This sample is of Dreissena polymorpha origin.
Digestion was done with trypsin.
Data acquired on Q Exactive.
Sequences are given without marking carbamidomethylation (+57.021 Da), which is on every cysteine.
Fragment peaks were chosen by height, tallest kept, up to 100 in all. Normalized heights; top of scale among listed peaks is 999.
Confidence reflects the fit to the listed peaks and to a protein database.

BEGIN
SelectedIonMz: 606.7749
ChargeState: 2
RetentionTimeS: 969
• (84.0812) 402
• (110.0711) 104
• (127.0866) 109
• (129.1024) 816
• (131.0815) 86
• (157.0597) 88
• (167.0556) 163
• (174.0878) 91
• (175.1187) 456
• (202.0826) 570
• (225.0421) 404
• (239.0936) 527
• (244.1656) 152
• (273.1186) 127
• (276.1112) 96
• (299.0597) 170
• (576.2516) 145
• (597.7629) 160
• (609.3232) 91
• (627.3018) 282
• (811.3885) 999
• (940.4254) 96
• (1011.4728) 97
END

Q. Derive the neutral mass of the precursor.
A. Subtract 1.00728 from the m/z and multiply the result by 2: 1211.535 Da.

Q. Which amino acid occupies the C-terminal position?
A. R, arginine.

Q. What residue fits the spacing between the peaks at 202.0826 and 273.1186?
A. The step is 71.0360; alanine (A) has residue mass 71.0371 and matches it.

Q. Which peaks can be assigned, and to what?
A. 175.1187 is y1 | 627.3018 is y5 | 811.3885 is y7 | 940.4254 is y8 | 1011.4728 is y9 | 202.0826 is b2 | 273.1186 is b3 | 174.0878 is a2 | 597.7629 is precursor-H2O^2+ | 110.0711 is immonium H

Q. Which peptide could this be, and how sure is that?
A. NSAEPSPSMHR (confidence 0.99)

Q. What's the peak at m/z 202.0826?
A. Assignment for m/z 202.0826: b2, i.e. the first 2 residues (NS), charge 1+.

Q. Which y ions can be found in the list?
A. y1, y5, y7, y8 and y9.

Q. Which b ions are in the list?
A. b2 and b3.

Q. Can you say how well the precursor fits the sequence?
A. Theory gives m/z 606.7749; the error is then -0.1 ppm.